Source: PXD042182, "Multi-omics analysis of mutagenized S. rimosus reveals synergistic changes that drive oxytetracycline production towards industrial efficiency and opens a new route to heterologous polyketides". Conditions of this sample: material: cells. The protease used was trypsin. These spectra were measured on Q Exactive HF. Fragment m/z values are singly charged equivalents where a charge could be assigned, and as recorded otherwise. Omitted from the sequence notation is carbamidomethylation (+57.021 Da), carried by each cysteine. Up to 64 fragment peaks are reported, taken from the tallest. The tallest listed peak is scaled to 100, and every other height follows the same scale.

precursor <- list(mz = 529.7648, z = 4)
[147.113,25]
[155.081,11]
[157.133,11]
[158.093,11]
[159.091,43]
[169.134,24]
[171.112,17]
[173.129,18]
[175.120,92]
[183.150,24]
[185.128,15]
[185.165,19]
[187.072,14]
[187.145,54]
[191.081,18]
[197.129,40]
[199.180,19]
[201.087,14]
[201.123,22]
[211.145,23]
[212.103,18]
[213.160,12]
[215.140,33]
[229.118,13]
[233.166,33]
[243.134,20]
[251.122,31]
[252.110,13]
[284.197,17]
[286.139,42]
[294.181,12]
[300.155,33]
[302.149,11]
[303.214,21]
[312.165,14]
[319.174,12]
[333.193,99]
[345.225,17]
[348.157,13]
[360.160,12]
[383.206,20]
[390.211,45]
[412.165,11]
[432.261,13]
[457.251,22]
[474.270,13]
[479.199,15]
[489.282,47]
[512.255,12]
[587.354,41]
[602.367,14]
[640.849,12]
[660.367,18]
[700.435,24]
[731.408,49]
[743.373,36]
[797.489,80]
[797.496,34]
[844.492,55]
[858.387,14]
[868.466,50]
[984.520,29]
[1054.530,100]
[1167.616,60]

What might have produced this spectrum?
MFEAVEELIGEHADLEKR
Estimated probability: 99%

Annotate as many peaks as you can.
158.09 is y(1)-NH3 | 175.12 is y(1) | 251.12 is a(2) | 284.20 is internal-LIG | 300.16 is internal-EAV | 303.21 is y(2) | 348.16 is internal-FEA | 432.26 is y(3) | 479.20 is b(4) | 640.85 is y(11)++ | 660.37 is y(5) | 731.41 is y(6) | 868.47 is y(7) | 1054.53 is y(9) | 1167.62 is y(10)

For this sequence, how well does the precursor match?
Using the theoretical m/z of 529.7649, one obtains an error of -0.3 ppm.

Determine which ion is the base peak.
You are looking at y(9) at m/z 1054.530, which corresponds to the last 9 residues (GEHADLEKR), charge 1+.